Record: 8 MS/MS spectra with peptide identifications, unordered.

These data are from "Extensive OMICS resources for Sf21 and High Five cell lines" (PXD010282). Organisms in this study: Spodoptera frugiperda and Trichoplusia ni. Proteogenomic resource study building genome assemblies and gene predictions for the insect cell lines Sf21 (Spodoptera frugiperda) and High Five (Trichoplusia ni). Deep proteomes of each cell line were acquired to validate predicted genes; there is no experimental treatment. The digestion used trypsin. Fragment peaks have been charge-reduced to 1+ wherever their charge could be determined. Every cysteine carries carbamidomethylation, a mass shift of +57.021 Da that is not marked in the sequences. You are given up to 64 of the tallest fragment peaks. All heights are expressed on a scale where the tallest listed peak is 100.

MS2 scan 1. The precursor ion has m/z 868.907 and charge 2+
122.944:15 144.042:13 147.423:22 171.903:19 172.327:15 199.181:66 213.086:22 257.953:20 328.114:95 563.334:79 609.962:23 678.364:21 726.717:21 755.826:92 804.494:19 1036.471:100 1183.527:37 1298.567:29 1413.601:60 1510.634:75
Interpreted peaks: [(563.334, "y4"), (678.364, "y5"), (1036.471, "y9"), (1183.527, "y10"), (1298.567, "y11"), (1413.601, "y12"), (1510.634, "y13"), (755.826, "y13 2+"), (199.181, "a2"), (213.086, "int(PD)"), (328.114, "int(PDD)")]
Top hit: ILPDDFGGEDDYPRK (99%)
Chemical formula: C77H113N19O27 | Monoisotopic mass: 1735.8053 Da | Bond coverage: 7 of 14 | Species: Trichoplusia ni

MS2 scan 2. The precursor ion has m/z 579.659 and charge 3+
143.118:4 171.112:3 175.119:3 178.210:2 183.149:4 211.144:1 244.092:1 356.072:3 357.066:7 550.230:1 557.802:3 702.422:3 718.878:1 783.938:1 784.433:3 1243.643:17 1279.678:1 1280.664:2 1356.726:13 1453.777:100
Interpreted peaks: [(175.119, "y1"), (557.802, "y10 2+"), (1243.643, "y11"), (1356.726, "y12"), (1453.777, "y13"), (783.938, "y14 2+"), (171.112, "b2"), (718.878, "y13-NH3 2+"), (143.118, "a2"), (183.149, "int(IP-CO)"), (211.144, "int(IP)"), (244.092, "int(EN)")]
Top hit: GIIPLENISVRPASDR (90%)
Chemical formula: C75H129N23O24 | Monoisotopic mass: 1735.9581 Da | Bond coverage: 6 of 15

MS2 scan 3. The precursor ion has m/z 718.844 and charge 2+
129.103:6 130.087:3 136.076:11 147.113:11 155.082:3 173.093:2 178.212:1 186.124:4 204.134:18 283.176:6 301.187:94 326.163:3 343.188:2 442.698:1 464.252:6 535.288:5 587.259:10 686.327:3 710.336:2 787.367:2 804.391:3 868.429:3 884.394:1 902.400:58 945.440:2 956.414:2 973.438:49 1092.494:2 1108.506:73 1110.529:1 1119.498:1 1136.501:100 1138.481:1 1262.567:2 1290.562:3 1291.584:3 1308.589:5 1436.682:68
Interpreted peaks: [(147.113, "y1"), (204.134, "y2"), (301.187, "y3"), (464.252, "y4"), (535.288, "y5"), (343.188, "b2"), (587.259, "b4"), (686.327, "b5"), (787.367, "b6"), (902.400, "b7"), (973.438, "b8"), (1136.501, "b9"), (129.103, "y1-H2O"), (130.087, "y1-NH3"), (186.124, "y2-H2O"), (283.176, "y3-H2O"), (326.163, "b2-NH3"), (884.394, "b7-H2O"), (442.698, "b7-H2O 2+"), (956.414, "b8-NH3"), (945.440, "a8"), (1108.506, "a9"), (710.336, "p-NH3 2+"), (1436.682, "p"), (155.082, "int(PG)"), (136.076, "immonium Y")]
Top hit: WREDVTDAYPGK (99%)
Chemical formula: C64H93N17O21 | Monoisotopic mass: 1435.6732 Da | Bond coverage: 9 of 11

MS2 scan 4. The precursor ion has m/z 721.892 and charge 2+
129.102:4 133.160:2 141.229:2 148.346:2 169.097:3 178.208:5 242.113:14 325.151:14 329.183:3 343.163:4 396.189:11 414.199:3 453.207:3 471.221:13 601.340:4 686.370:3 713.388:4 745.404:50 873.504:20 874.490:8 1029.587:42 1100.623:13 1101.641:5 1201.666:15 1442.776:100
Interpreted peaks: [(745.404, "y7"), (873.504, "y8"), (1029.587, "y10"), (1100.623, "y11"), (1201.666, "y12"), (601.340, "y12 2+"), (242.113, "b2"), (343.163, "b3"), (414.199, "b4"), (471.221, "b5"), (325.151, "b3-H2O"), (396.189, "b4-H2O"), (453.207, "b5-H2O"), (713.388, "p-NH3 2+"), (1442.776, "p"), (329.183, "int(TAGV)")]
Top hit: (ac)-AQTAGVKPMTIAGR (90%)
Chemical formula: C61H107N19O19S | Monoisotopic mass: 1441.7711 Da | Bond coverage: 6 of 13 | Species: Trichoplusia ni

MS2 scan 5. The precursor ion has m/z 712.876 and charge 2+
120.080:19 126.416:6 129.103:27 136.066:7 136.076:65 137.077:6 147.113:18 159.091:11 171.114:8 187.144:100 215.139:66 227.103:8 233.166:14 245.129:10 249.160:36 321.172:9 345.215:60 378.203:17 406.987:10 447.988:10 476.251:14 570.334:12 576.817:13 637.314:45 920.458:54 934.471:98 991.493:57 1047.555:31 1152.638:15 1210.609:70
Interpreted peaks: [(147.113, "y1"), (345.215, "y3"), (476.251, "y4"), (934.471, "y9"), (1047.555, "y10"), (1210.609, "y11"), (215.139, "b2"), (378.203, "b3"), (129.103, "y1-H2O"), (187.144, "a2"), (171.114, "int(LG)"), (136.076, "immonium Y"), (137.077, "immonium Y isotope")]
Top hit: TLYLGNSSLMPTK (99%)
Chemical formula: C63H105N15O20S | Monoisotopic mass: 1423.7381 Da | Bond coverage: 6 of 12

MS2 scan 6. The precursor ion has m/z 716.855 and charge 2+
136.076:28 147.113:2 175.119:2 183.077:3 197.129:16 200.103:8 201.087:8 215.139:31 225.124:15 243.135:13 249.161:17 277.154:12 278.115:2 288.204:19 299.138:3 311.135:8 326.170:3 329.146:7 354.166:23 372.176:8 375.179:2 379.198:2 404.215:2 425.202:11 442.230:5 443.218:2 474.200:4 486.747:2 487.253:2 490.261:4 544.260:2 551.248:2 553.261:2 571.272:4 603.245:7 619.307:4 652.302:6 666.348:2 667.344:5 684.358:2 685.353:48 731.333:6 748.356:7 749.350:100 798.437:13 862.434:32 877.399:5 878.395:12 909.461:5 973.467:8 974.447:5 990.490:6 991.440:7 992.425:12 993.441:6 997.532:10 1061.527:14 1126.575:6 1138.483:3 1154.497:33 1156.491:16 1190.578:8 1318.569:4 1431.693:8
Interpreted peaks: [(147.113, "y1"), (404.215, "y3"), (551.248, "y4"), (652.302, "y5"), (749.350, "y6"), (375.179, "y6 2+"), (862.434, "y7"), (990.490, "y8"), (1061.527, "y9"), (1190.578, "y10"), (243.135, "b2"), (372.176, "b3"), (443.218, "b4"), (571.272, "b5"), (684.358, "b6"), (487.253, "y4-CH4SO"), (685.353, "y6-CH4SO"), (731.333, "y6-H2O"), (798.437, "y7-CH4SO"), (973.467, "y8-NH3"), (486.747, "y8-H2O 2+"), (997.532, "y9-CH4SO"), (1126.575, "y10-CH4SO"), (225.124, "b2-H2O"), (354.166, "b3-H2O"), (425.202, "b4-H2O"), (553.261, "b5-H2O"), (666.348, "b6-H2O"), (215.139, "a2"), (183.077, "int(EA-H2O)"), (200.103, "int(AQ)"), (201.087, "int(EA)"), (311.135, "int(EAQ-H2O)"), (329.146, "int(EAQ)"), (442.230, "int(LEAQ)"), (474.200, "int(PTM(ox)Q)"), (603.245, "int(PTM(ox)QE)")]
Top hit: ELEAQLPTM(ox)QEK (99%)
Chemical formula: C60H101N15O23S | Monoisotopic mass: 1431.6915 Da | Bond coverage: 9 of 11 | Species: Trichoplusia ni

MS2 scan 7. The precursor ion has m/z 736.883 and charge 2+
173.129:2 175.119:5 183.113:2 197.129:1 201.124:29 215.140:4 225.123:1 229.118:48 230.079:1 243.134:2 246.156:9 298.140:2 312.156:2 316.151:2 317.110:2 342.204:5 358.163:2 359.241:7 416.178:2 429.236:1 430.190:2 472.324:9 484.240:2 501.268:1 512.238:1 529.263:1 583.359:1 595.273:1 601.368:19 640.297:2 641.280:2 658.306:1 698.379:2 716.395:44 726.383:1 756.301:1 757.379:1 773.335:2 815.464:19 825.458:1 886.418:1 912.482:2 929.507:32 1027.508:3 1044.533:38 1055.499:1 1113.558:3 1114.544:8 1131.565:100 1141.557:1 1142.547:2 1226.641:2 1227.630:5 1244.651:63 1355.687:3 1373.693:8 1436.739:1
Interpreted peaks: [(175.119, "y1"), (246.156, "y2"), (359.241, "y3"), (472.324, "y4"), (601.368, "y5"), (716.395, "y6"), (815.464, "y7"), (929.507, "y8"), (1044.533, "y9"), (1131.565, "y10"), (1244.651, "y11"), (1373.693, "y12"), (229.118, "b2"), (342.204, "b3"), (429.236, "b4"), (658.306, "b6"), (757.379, "b7"), (583.359, "y5-H2O"), (698.379, "y6-H2O"), (912.482, "y8-NH3"), (1027.508, "y9-NH3"), (1113.558, "y10-H2O"), (1226.641, "y11-H2O"), (1355.687, "y12-H2O"), (640.297, "b6-H2O"), (641.280, "b6-NH3"), (201.124, "a2"), (215.140, "int(EL-CO)"), (225.123, "int(EL-H2O)"), (230.079, "int(DN)"), (243.134, "int(EL)"), (298.140, "int(LSD-H2O)"), (316.151, "int(LSD)"), (317.110, "int(SDN)"), (358.163, "int(DEL)"), (416.178, "int(SDNV)")]
Top hit: VELSDNVDELIAR (99%)
Chemical formula: C62H105N17O24 | Monoisotopic mass: 1471.7518 Da | Bond coverage: 12 of 12 | Species: Trichoplusia ni

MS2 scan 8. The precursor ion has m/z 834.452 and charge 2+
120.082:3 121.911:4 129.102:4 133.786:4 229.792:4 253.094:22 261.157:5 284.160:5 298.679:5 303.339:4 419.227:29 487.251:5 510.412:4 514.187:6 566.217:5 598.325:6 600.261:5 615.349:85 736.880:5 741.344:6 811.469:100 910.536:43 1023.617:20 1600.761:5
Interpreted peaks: [(261.157, "y2"), (419.227, "y4"), (615.349, "y6"), (811.469, "y8"), (910.536, "y9"), (1023.617, "y10"), (129.102, "y1-H2O"), (598.325, "y6-NH3"), (514.187, "b5-H2O"), (741.344, "b7-NH3"), (284.160, "int(PVS)")]
Top hit: SENNSLLVPVPVSANK (90%)
Chemical formula: C72H122N20O25 | Monoisotopic mass: 1666.8890 Da | Bond coverage: 6 of 15